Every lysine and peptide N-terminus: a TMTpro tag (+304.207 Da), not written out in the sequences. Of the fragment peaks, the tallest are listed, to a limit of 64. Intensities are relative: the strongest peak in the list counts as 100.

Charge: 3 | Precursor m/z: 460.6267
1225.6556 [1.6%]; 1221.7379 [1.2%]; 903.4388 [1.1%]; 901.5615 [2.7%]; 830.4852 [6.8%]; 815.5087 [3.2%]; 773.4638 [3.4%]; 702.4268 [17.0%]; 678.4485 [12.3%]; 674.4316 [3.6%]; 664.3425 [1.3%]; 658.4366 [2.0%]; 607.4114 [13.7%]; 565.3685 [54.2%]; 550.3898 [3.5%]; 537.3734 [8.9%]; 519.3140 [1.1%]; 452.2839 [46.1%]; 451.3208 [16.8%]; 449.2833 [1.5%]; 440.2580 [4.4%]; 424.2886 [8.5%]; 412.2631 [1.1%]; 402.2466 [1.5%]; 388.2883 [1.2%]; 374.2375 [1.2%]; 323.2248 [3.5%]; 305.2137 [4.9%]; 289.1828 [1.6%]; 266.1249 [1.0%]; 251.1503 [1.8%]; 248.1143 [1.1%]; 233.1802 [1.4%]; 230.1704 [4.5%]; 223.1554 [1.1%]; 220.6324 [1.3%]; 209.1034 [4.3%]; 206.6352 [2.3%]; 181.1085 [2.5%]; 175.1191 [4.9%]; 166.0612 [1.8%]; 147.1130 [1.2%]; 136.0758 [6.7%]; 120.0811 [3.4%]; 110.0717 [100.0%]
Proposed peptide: FIHAGVK
Confidence: almost certain
Close rivals: none found
PTMs: only the fixed ones; Chemical formula: C53[13C]14H108N12[15N]4O14; Calculated mass: 1378.8582 Da; Mass error: +0.1 ppm; Matched intensity: 86%; Bond coverage: 6 of 6; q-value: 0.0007; From protein: Serine/threonine-protein phosphatase CPPED1 (CPPED1, Q9BRF8); Protein's organism: Homo sapiens; Observed mass: 1378.858 Da; Residues whose order the peaks leave open: none
Fragment ions:
451.3208: y1
550.3898: y2
607.4114: y3
678.4485: y4
815.5087: y5
452.2839: b1
565.3685: b2
702.4268: b3
773.4638: b4
830.4852: b5
424.2886: a1
537.3734: a2
674.4316: a3
181.1085: internal-HA-CO
209.1034: internal-HA
223.1554: internal-IH-CO
251.1503: internal-IH
266.1249: internal-HAG
110.0717: imm H
120.0811: imm F
305.2137: cleaved tag

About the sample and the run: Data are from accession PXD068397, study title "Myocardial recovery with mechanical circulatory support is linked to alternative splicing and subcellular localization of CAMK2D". Species: Homo sapiens. Digestion of the proteins employed trypsin. Instrument | Q Exactive HF-X. These are deconvoluted peaks, so an ion of higher charge, the precursor included, can appear at its 1+ m/z.